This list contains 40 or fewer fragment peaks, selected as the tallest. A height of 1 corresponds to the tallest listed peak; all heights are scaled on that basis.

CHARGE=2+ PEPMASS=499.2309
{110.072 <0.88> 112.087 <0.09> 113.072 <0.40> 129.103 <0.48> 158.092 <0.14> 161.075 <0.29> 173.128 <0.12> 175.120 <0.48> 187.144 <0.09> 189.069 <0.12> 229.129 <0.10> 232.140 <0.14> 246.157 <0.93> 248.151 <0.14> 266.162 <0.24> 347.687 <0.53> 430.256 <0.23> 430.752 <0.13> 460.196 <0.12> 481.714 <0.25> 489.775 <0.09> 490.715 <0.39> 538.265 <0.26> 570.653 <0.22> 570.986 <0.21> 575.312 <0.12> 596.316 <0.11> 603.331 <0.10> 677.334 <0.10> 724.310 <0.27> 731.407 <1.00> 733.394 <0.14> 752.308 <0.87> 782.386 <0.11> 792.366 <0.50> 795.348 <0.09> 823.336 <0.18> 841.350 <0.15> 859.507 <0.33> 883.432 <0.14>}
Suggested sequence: GMDRYEAR (confidence 99%)
Theoretical neutral mass: 996.4447 Da | Precursor error: +2.5 ppm | Share of listed intensity explained: 48% | Bonds covered: 5 of 7 | Protein match: Valine--tRNA ligase (valS, A0A8S0XA20) | Position in protein: 321-328
Annotation: immonium R-NH3 112.087; y1-NH3 158.092; a2 161.075; y1 175.120; b2 189.069; y2-NH3 229.129; y2 246.157; y5++ 347.687; b4 460.196; precursor-NH3++ 490.715; y4 538.265; y5-NH3 677.334; a6 724.310; b6 752.308; y6-NH3 792.366; a7 795.348; b7 823.336

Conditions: The analysed material came from Acididesulfobacillus acetoxydans. Experimental condition: strain: DSM 29876; material: cells; medium: anoxic basal medium with glycerol and yeast extract; time: mid-exponential phase; treatment: sulfate as electron acceptor (20 mM sulfate). The protease here was trypsin. The mass spectrometer used was Orbitrap Exploris 480, with HCD as the fragmentation method.